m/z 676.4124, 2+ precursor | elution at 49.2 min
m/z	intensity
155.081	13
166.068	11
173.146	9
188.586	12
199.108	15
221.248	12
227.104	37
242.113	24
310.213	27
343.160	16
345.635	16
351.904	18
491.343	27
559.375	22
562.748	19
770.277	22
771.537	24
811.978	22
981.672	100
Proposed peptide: SGPEPIVISIVLK
Conf.: 0.90
Other contenders: none in contention
PTMs: none
Theoretical neutral mass: 1350.8123 Da
Precursor error: -1.5 ppm
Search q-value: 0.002
Observed mass: 1350.810 Da
Order taken from the database: S1-P3, P5-I6, V7-I8, S9-K13
Fragment matches:
int. GP 155.081
int. PE-CO 199.108
int. PE 227.104
b3 242.113
int. PIV 310.213
y9++ 491.343
y5 559.375
y7 771.537
y9 981.672

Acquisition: The sample was prepared from Arabidopsis thaliana. Enzyme: trypsin.